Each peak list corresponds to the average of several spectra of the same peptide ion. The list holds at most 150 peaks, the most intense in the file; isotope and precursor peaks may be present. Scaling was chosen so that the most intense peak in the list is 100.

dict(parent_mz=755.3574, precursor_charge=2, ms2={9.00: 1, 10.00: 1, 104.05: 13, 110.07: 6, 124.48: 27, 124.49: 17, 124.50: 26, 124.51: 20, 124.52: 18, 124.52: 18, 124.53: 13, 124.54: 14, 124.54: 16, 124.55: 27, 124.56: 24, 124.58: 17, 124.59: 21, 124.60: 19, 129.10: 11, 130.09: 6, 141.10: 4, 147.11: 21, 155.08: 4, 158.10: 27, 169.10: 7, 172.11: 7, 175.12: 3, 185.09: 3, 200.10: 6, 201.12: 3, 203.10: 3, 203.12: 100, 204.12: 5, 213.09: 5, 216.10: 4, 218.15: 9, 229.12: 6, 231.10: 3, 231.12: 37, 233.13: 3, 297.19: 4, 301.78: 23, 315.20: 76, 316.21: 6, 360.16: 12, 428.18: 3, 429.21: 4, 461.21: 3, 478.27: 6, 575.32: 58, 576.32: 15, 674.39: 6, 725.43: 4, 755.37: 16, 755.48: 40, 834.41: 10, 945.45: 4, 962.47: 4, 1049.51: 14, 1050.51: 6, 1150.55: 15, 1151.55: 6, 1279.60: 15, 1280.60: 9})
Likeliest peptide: MVETSQC(+57.02)VPYPAK
Estimated probability: 99%
Modifications: carbamidomethylation on C7
Share of listed intensity explained: 55%
Bond coverage: 11 of 12
From protein: L-idonate 5-dehydrogenase (NAD(P)(+)) (idnD, P39346)
Taxon: Escherichia coli
Assignments:
a2	203.12
y3	315.20
y5	575.32
b2	231.12
y1	147.11
y11	1279.60
y5 isotope	576.32
y10	1150.55
y9	1049.51
M immonium	104.05
b3	360.16
y1-H2O	129.10
y7	834.41
y11 isotope	1280.60
y2	218.15
int PA	169.10
y1-NH3	130.09
int VE	229.12
y6	674.39
y4	478.27
y3 isotope	316.21
y9 isotope	1050.51
y10 isotope	1151.55
a2 isotope	204.12
int ET-H2O	213.09
y3-H2O	297.19
int SQ	216.10
int PYPA	429.21
y8-NH3	945.45
y8	962.47
int PA-CO	141.10
b4	461.21
y2-NH3	201.12
int ET	231.10
int ET-CO	203.10

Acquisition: Organism: Escherichia coli. Peptides were fragmented with HCD.